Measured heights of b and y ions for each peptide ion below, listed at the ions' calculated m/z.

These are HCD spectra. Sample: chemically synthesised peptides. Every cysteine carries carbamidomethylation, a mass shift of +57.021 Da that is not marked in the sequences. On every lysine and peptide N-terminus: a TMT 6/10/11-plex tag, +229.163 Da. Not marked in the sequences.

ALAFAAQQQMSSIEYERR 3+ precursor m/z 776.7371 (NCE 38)
1077.546(10) <b17++>,1039.517(13) <y8>,1030.588(14) <b8>,1014.502(15) <y17++>,957.960(13) <y16++>,952.485(9) <y7>
922.441(11) <y15++>,902.530(38) <b7>,774.471(79) <b6>,752.369(10) <y5>,703.434(100) <b5>,632.397(89) <b4>
585.782(8) <y9++>,520.262(8) <y8++>,485.328(66) <b3>,476.746(8) <y7++>,414.291(29) <b2>,331.220(32) <y2>
312.167(28) <y4++>,301.207(57) <b1>,175.119(70) <y1>,166.114(25) <y2++>

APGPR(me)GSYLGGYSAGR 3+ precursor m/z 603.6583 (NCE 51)
1256.695(2) <b11>,1087.517(15) <y11>,1030.495(6) <y10>,943.463(6) <y9>,780.400(14) <y8>,667.316(32) <y7>
628.851(8) <b11++>,610.294(8) <y6>,600.340(8) <b10++>,571.830(3) <b9++>,553.273(4) <y5>,552.334(1) <b4>
515.288(17) <b8++>,455.282(100) <b3>,433.756(6) <b7++>,398.260(13) <b2>,390.240(7) <b6++>,390.210(14) <y4>
361.729(3) <b5++>,303.178(13) <y3>,301.207(97) <b1>,232.140(14) <y2>,175.119(64) <y1>

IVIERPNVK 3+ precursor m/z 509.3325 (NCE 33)
686.440(100) <y4>,684.449(48) <b4>,592.372(32) <y8++>,589.387(5) <y3>,575.861(2) <b8++>,555.407(15) <b3>
542.837(7) <y7++>,526.327(2) <b7++>,486.295(3) <y6++>,475.344(9) <y2>,442.323(12) <b2>,421.774(11) <y5++>
420.779(37) <b5++>,376.276(20) <y1>,343.724(13) <y4++>,343.254(14) <b1>

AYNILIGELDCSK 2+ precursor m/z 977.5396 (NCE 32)
1653.872(7) <y12>,1578.803(2) <b12>,1491.771(9) <b11>,1490.809(12) <y11>,1376.766(9) <y10>,1331.741(20) <b10>
1263.682(40) <y9>,1216.714(6) <b9>,1150.598(45) <y8>,1103.630(16) <b8>,1037.513(100) <y7>,980.492(11) <y6>
974.587(10) <b7>,917.566(60) <b6>,851.449(24) <y5>,804.482(91) <b5>,738.365(21) <y4>,691.398(75) <b4>
623.338(74) <y3>,578.314(69) <b3>,464.271(30) <b2>,463.308(16) <y2>,376.276(21) <y1>,301.207(39) <b1>

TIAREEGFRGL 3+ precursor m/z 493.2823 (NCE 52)
807.400(4) <y7>,678.357(8) <y6>,567.311(2) <b8++>,549.314(20) <y5>,517.773(3) <y9++>,515.339(23) <b3>
493.777(6) <b7++>,492.293(4) <y4>,465.266(9) <b6++>,444.302(58) <b2>,400.745(4) <b5++>,345.224(6) <y3>
336.224(8) <b4++>,331.218(100) <b1>,189.123(10) <y2>,132.102(28) <y1>

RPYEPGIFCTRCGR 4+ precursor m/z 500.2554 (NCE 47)
929.504(37) <b6>,775.430(14) <b4>,649.320(4) <y5>,646.387(3) <b3>,612.292(32) <y10++>,595.332(4) <b8++>
563.766(24) <y9++>,521.798(15) <b7++>,478.713(10) <y7++>,465.256(100) <b6++>,436.745(34) <b5++>,405.179(4) <y6++>
392.171(33) <y3>,388.219(52) <b4++>,386.271(15) <b1>,325.164(5) <y5++>,323.697(9) <b3++>,274.640(4) <y4++>
242.166(4) <b2++>,232.140(16) <y2>,193.639(10) <b1++>,175.119(48) <y1>

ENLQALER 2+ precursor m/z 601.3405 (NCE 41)
898.520(11) <b6>,843.468(25) <y7>,785.435(55) <b5>,729.425(9) <y6>,714.398(74) <b4>,616.341(8) <y5>
586.340(48) <b3>,488.283(13) <y4>,473.256(66) <b2>,417.246(6) <y3>,359.213(26) <b1>,304.162(8) <y2>
175.119(100) <y1>

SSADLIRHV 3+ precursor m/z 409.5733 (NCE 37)
816.466(6) <b6>,752.441(9) <y6>,703.382(15) <b5>,637.414(16) <y5>,590.298(100) <b4>,524.330(46) <y4>
486.787(30) <b7++>,475.271(32) <b3>,412.243(5) <y7++>,411.246(26) <y3>,404.234(46) <b2>,319.211(5) <y5++>
317.202(15) <b1>,262.669(3) <y4++>,255.145(29) <y2>,118.086(12) <y1>

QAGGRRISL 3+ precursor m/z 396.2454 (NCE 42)
829.500(1) <y8>,543.309(8) <b4>,486.287(9) <b3>,484.801(1) <b7++>,429.266(24) <b2>,428.259(6) <b6++>
415.254(10) <y8++>,379.735(2) <y7++>,358.229(100) <b1>,350.209(17) <b5++>,219.134(12) <y2>,132.102(20) <y1>

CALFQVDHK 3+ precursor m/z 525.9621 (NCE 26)
1063.544(47) <b7>,948.517(15) <b6>,855.489(4) <y5>,849.449(68) <b5>,727.430(42) <y4>,721.390(61) <b4>
628.362(92) <y3>,600.805(30) <b8++>,593.843(6) <y8++>,574.322(98) <b3>,513.335(81) <y2>,501.782(11) <y6++>
461.238(17) <b2>,428.248(13) <y5++>,376.276(65) <y1>,364.219(38) <y4++>,314.684(40) <y3++>,257.171(100) <y2++>

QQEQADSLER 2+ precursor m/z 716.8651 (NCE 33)
1258.611(32) <b9>,1129.569(12) <b8>,1075.501(20) <y9>,1016.485(19) <b7>,947.443(14) <y8>,929.453(79) <b6>
818.400(16) <y7>,814.426(11) <b5>,743.389(16) <b4>,690.342(3) <y6>,619.305(4) <y5>,615.330(21) <b3>
504.278(100) <y4>,486.287(17) <b2>,417.246(2) <y3>,358.229(30) <b1>,304.162(3) <y2>,175.119(59) <y1>

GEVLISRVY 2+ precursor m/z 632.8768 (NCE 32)
978.562(8) <y8>,849.519(24) <y7>,828.503(19) <b6>,750.451(17) <y6>,741.471(50) <b5>,637.367(13) <y5>
628.387(100) <b4>,542.340(25) <b8++>,524.283(10) <y4>,515.303(35) <b3>,492.806(95) <b7++>,437.251(5) <y3>
416.234(27) <b2>,287.192(6) <b1>,281.150(11) <y2>,182.081(7) <y1>

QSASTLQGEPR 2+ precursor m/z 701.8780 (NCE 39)
1131.584(25) <b9>,1045.527(19) <y10>,1002.542(10) <b8>,958.495(7) <y9>,945.520(10) <b7>,887.458(7) <y8>
817.462(13) <b6>,800.426(4) <y7>,704.378(18) <b5>,699.378(3) <y6>,603.330(12) <b4>,586.294(5) <y5>
516.298(9) <b3>,458.236(4) <y4>,445.261(10) <b2>,358.229(23) <b1>,272.172(100) <y2>,175.119(18) <y1>

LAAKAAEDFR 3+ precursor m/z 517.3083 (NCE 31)
688.403(3) <b9++>,614.869(100) <b8++>,604.335(2) <y9++>,557.355(5) <b7++>,492.834(3) <b6++>,457.315(2) <b5++>
437.214(1) <y3>,421.797(2) <b4++>,414.291(1) <b2>,343.254(3) <b1>,322.187(86) <y2>,175.119(5) <y1>